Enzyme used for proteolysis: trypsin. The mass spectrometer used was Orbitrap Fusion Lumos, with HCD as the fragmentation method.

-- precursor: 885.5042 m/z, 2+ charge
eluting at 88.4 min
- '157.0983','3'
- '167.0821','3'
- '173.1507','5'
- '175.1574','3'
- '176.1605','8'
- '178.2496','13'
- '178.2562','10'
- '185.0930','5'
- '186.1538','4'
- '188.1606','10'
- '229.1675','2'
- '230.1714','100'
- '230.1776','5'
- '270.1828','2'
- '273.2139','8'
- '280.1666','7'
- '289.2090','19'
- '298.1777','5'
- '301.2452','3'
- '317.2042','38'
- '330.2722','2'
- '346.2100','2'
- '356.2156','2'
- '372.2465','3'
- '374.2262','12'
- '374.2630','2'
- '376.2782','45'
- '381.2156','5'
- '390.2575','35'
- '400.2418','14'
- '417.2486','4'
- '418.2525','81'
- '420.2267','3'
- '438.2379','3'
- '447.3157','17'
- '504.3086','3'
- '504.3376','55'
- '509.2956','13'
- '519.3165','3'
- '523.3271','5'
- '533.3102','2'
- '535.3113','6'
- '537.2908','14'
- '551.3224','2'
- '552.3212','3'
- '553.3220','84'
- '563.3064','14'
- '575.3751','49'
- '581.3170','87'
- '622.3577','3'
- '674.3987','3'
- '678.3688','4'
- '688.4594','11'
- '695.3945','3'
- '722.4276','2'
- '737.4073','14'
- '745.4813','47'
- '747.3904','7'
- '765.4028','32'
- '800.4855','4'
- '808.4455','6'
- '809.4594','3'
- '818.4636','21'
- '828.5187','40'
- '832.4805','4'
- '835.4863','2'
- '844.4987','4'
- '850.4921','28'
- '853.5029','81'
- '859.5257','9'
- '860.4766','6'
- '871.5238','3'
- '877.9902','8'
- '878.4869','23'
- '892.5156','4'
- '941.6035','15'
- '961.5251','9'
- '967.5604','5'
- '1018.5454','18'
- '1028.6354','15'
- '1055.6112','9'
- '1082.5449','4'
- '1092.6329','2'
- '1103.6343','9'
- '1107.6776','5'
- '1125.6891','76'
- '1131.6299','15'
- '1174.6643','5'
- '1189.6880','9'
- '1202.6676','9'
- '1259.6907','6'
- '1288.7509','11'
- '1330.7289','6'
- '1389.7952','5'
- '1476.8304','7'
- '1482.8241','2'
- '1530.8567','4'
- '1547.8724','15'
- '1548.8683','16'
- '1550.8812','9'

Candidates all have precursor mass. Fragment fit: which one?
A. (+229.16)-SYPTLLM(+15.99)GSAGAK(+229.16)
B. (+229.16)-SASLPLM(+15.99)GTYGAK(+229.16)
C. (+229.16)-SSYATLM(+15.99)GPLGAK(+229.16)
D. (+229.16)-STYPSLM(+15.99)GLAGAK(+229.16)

Select D ((+229.16)-STYPSLM(+15.99)GLAGAK(+229.16)). Tally of matched b and y ions: 7 for A, 4 for B, 4 for C and 16 for D.

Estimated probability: 0.99
Interpreted peaks:
| m/z | ion |
|---|---|
| 157.0983 | int. PS-CO |
| 167.0821 | int. PS-H2O |
| 185.0930 | int. PS |
| 230.1714 | intact tag |
| 280.1666 | int. PSL-H2O |
| 289.2090 | a1 |
| 298.1777 | int. PSL |
| 317.2042 | b1 |
| 376.2782 | y1 |
| 390.2575 | a2 |
| 400.2418 | b2-H2O |
| 418.2525 | b2 |
| 447.3157 | y2 |
| 504.3376 | y3 |
| 553.3220 | a3 |
| 563.3064 | b3-H2O |
| 575.3751 | y4 |
| 581.3170 | b3 |
| 678.3688 | b4 |
| 688.4594 | y5 |
| 737.4073 | a5 |
| 745.4813 | y6 |
| 747.3904 | b5-H2O |
| 765.4028 | b5 |
| 828.5187 | y7-CH4SO |
| 850.4921 | a6 |
| 853.5029 | precursor-CH4SO++ |
| 860.4766 | b6-H2O |
| 878.4869 | b6 |
| 892.5156 | y7 |
| 941.6035 | y8-CH4SO |
| 961.5251 | b7-CH4SO |
| 1018.5454 | b8-CH4SO |
| 1028.6354 | y9-CH4SO |
| 1082.5449 | b8 |
| 1092.6329 | y9 |
| 1125.6891 | y10-CH4SO |
| 1131.6299 | b9-CH4SO |
| 1189.6880 | y10 |
| 1202.6676 | b10-CH4SO |
| 1259.6907 | b11-CH4SO |
| 1288.7509 | y11-CH4SO |
| 1330.7289 | b12-CH4SO |
| 1389.7952 | y12-CH4SO |